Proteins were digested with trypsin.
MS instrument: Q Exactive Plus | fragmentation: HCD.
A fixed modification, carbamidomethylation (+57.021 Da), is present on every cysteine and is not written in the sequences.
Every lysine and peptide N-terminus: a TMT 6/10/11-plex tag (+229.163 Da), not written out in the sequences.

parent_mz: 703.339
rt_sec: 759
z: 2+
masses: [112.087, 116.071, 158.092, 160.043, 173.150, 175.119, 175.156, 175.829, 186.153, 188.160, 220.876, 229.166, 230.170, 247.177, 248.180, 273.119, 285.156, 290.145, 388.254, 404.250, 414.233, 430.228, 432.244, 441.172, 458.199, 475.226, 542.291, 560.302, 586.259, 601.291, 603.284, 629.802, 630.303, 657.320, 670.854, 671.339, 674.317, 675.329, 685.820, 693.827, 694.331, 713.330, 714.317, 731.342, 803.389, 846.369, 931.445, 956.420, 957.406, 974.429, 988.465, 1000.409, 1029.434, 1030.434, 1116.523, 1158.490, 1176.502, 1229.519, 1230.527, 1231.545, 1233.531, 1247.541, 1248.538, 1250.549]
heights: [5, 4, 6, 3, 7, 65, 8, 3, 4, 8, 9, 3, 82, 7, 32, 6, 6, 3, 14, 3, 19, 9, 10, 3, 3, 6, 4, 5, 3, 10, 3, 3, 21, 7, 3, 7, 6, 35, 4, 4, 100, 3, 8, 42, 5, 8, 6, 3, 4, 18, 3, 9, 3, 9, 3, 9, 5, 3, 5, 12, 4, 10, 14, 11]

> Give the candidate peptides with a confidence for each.
1) W[+15.9949]QDQQGQDR | 90%

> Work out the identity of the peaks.
| m/z | ion |
|---|---|
| 112.087 | imm(R-NH3) |
| 158.092 | y1-NH3 |
| 175.119 | y1 |
| 230.170 | whole tag |
| 273.119 | y2-NH3 |
| 290.145 | y2 |
| 404.250 | a1 |
| 432.244 | b1 |
| 458.199 | y4-NH3 |
| 475.226 | y4 |
| 542.291 | b2-H2O |
| 560.302 | b2 |
| 586.259 | y5-NH3 |
| 603.284 | y5 |
| 657.320 | b3-H2O |
| 675.329 | b3 |
| 694.331 | parent-H2O++ |
| 713.330 | y6-H2O |
| 714.317 | y6-NH3 |
| 731.342 | y6 |
| 803.389 | b4 |
| 846.369 | y7 |
| 931.445 | b5 |
| 956.420 | y8-H2O |
| 957.406 | y8-NH3 |
| 974.429 | y8 |
| 988.465 | b6 |
| 1116.523 | b7 |
| 1231.545 | b8 |

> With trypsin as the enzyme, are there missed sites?
There are none.

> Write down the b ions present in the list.
b1, b2, b3, b4, b5, b6, b7 and b8.

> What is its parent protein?
Single-stranded DNA-binding protein (DQK91_13305, A0A6P1ZJ08), residues 87 to 95.